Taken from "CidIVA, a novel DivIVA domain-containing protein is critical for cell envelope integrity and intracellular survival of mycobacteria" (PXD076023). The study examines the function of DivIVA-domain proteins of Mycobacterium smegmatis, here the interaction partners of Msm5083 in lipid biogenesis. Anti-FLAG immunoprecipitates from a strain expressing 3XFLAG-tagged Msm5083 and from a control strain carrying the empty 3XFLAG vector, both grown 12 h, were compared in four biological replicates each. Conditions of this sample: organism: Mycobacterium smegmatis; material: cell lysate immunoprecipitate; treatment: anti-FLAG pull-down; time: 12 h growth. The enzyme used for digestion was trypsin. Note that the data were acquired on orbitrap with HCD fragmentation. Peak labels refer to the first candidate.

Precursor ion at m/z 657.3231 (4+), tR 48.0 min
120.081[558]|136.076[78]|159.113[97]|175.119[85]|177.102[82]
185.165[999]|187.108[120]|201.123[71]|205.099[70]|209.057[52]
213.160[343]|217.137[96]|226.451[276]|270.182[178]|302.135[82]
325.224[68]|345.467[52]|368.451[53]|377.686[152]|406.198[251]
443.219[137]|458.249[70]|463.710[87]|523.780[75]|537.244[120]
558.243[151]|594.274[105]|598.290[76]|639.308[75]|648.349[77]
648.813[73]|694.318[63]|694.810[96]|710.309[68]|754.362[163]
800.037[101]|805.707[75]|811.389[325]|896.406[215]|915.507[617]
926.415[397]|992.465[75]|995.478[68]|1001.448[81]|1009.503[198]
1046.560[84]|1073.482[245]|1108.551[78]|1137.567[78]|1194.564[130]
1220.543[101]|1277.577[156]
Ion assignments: 175.119 is y1, 443.219 is y3, 558.243 is y4, 754.362 is y6, 377.686 is y6++, 811.389 is y7, 406.198 is y7++, 926.415 is y8, 463.710 is y8++, 1073.482 is y9, 537.244 is y9++, 1220.543 is y10, 1277.577 is y11, 213.160 is b2, 1108.551 is b10, 639.308 is y5-H2O, 694.318 is y12-H2O++, 694.810 is y12-NH3++, 185.165 is a2, 159.113 is internal VS-CO, 177.102 is internal GF-CO, 187.108 is internal VS, 205.099 is internal GF, 302.135 is internal SVD, 120.081 is immonium F
Sequence: IVSVDLHTDQIQGFFDGPVDHMR - confident, 99%
PTMs: none; Formula: C116H176N32O36S; Precursor mass error: -0.5 ppm; Matched intensity: 61%; Cleavages seen: 11 of 22; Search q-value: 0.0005; Observed mass: 2625.263 Da